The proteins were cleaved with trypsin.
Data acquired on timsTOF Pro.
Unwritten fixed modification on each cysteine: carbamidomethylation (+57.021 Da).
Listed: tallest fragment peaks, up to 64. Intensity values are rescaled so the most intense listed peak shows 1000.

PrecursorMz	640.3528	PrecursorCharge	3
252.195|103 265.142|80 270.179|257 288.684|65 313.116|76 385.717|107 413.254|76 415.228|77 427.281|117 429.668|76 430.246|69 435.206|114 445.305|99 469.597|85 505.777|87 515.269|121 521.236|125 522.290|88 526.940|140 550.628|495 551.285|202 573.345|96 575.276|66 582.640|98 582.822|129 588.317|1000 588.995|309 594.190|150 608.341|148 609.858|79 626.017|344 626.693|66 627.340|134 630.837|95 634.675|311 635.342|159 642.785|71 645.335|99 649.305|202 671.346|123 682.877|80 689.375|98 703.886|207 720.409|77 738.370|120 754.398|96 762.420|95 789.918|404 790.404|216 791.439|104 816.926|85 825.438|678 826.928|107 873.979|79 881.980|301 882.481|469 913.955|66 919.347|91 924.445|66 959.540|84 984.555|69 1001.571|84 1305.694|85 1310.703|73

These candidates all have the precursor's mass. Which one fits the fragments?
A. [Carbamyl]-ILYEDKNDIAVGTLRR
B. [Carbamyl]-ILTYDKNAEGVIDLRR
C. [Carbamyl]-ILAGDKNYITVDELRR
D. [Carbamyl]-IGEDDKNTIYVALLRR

[Carbamyl]-ILAGDKNYITVDELRR, choice C. The counts of b and y ions that match are 4 for A, 4 for B, 9 for C and 3 for D.

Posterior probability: 0.85
Labelled peaks: 270.179 = b2 | 385.717 = y6-NH3(2+) | 427.281 = y3-NH3 | 521.236 = internal DKNY | 573.345 = y4 | 582.822 = y9(2+) | 588.317 = y15(3+) | 630.837 = y10-H2O(2+) | 634.675 = parent-NH3(3+) | 671.346 = y5-NH3 | 703.886 = y11(2+) | 738.370 = b13(2+) | 789.918 = y13(2+) | 816.926 = y14-NH3(2+) | 825.438 = y14(2+) | 881.980 = y15(2+) | 882.481 = y15(2+) 13C | 984.555 = y8-NH3 | 1001.571 = y8